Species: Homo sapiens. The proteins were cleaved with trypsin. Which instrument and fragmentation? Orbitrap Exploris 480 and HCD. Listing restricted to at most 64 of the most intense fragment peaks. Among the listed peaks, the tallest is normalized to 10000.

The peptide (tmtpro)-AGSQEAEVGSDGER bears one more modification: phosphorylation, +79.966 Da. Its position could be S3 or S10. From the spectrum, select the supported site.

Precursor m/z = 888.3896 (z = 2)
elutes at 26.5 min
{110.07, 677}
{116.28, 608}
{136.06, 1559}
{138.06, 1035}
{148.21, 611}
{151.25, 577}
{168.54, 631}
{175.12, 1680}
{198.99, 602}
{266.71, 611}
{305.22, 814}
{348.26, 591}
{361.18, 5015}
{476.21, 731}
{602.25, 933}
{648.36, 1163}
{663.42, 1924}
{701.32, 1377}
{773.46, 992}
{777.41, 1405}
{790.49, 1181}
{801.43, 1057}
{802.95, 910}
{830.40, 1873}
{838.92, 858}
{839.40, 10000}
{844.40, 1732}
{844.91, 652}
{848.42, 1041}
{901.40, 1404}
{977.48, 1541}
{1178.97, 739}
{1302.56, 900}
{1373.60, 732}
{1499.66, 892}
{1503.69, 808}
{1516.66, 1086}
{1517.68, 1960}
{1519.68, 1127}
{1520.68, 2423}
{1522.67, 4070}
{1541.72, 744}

It sits on S10: (tmtpro)-AGSQEAEVGS(ph)DGER. Judged by b4+ at 648.36, b5+ at 777.41 and b7+ at 977.48, the fit is to S10 and not to S3.

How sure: 99%
Peak labels: 175.12 -> y1+, 305.22 -> tag ion, 348.26 -> a1+, 361.18 -> y3+, 476.21 -> y4+, 602.25 -> y6-H3PO4+, 648.36 -> b4+, 701.32 -> y7-H3PO4+, 777.41 -> b5+, 839.40 -> prec-H3PO4++, 901.40 -> y9-H3PO4+, 977.48 -> b7+, 1302.56 -> y13-H3PO4+, 1503.69 -> b13-H3PO4+